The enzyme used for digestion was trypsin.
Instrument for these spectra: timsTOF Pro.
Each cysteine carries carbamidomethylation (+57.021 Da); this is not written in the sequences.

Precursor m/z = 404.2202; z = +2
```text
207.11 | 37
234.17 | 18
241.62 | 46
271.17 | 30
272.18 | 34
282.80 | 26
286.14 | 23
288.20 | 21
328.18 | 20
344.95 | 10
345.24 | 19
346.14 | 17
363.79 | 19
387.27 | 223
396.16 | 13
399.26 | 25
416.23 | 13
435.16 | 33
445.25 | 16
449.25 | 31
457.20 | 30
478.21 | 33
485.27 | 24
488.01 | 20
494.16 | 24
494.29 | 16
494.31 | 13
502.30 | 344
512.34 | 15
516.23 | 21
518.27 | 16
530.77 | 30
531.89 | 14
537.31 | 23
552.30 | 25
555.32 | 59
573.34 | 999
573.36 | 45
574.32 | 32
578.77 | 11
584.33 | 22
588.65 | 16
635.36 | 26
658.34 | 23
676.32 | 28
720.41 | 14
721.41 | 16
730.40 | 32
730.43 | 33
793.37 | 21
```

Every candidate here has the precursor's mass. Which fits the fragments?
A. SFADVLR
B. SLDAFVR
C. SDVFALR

The answer is A. Matched b and y ions stand at 5 for A, 1 for B and 2 for C.

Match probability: 0.99
Labelled peaks: y2 = 288.20 | y3 = 387.27 | y4 = 502.30 | y5 = 573.34 | y6 = 720.41 | y2-NH3 = 271.17 | y4-NH3 = 485.27 | y5-H2O = 555.32 | a2 = 207.11 | int ADV = 286.14